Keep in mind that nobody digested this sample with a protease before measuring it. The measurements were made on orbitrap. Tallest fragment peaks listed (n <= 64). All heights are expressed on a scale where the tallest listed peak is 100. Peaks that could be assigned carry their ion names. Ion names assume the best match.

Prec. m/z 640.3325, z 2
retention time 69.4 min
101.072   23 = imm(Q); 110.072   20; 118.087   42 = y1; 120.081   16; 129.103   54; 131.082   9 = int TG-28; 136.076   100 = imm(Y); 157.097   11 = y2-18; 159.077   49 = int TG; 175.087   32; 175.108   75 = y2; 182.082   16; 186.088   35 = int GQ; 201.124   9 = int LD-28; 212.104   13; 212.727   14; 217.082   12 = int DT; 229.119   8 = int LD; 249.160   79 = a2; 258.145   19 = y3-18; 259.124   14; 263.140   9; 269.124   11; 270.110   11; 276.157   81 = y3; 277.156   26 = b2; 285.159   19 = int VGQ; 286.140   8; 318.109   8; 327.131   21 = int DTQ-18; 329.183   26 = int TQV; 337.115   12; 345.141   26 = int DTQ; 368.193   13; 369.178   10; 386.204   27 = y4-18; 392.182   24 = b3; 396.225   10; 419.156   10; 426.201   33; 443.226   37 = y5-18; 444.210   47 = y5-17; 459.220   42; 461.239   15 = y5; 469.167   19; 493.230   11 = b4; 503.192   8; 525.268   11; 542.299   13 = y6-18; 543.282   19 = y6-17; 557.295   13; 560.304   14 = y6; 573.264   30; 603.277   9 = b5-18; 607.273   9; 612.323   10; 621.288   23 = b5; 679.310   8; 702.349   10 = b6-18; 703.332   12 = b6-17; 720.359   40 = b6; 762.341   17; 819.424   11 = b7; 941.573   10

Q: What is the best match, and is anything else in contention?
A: YLDTQVVGQTGV
P(correct): 99%

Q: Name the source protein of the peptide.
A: Transcription elongation factor SPT5 (SUPT5H, O00267), residues 992 to 1003.

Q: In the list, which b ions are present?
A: b2, b3, b4, b5, b6 and b7.

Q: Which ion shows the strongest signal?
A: m/z 136.076 = imm(Y); the immonium ion of tyrosine.